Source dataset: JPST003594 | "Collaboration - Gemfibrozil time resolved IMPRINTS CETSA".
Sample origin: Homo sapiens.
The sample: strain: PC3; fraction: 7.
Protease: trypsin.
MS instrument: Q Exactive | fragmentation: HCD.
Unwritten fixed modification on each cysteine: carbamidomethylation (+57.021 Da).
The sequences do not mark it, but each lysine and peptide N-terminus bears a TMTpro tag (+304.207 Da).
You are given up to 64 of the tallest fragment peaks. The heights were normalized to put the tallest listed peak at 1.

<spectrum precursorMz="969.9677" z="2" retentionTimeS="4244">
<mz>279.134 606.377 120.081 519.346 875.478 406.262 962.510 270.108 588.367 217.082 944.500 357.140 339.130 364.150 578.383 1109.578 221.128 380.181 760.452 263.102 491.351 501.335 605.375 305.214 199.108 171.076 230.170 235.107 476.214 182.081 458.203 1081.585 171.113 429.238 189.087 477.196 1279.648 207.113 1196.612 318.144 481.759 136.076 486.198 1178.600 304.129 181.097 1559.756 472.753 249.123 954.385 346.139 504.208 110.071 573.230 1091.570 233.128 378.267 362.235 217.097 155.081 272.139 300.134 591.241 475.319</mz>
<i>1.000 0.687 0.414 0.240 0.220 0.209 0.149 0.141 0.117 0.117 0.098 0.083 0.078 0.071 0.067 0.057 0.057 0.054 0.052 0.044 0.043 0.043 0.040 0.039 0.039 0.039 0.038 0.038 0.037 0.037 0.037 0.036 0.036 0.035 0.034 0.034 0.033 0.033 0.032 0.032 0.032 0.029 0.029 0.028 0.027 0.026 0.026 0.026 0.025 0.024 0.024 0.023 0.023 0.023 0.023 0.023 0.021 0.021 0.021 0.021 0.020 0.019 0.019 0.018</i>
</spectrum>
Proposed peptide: TLSPGDSFSTFDTPY
Chance of being right: 0.99
Calculated monoisotopic mass: 1937.9219 Da | Mass error: -0.6 ppm | Explained intensity: 89% | Bonds covered: 11 of 14 | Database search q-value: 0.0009 | From protein: Omega-amidase NIT2 (NIT2, Q9NQR4) | Residues: 131-145 | Organism: Homo sapiens | Specificity: one end was not made by the enzyme | Order not shown by the fragments: P4-G5, T10-D12
Fragment annotation: y1 (182.081), y2 (279.134), y3 (380.181), b1 (406.262), b2 (519.346), b3 (606.377), b5 (760.452), b6 (875.478), b7 (962.510), b8 (1109.578), b9 (1196.612), b12 (1559.756), y4-18 (477.196), b2-18 (501.335), b3-18 (588.367), b7-18 (944.500), b8-18 (1091.570), b9-18 (1178.600), b10-18 (1279.648), a1 (378.267), a2 (491.351), a3 (578.383), a8 (1081.585), internal PG (155.081), internal ST-18 (171.076), internal TP-28 (171.113), internal TP-18 (181.097), internal ST (189.087), internal TP (199.108), internal SF-28 (207.113), internal DT (217.082), internal SF-18 (217.097), internal TF-28 (221.128), internal SF (235.107), internal TF (249.123), internal FD (263.102), internal PGD (270.108), internal TFD-18 (346.139), internal SPGD (357.140), internal TFD (364.150), internal PGDSF (504.208), internal PGDSFS (591.241), imm. F (120.081), imm. Y (136.076), cleaved tag (305.214)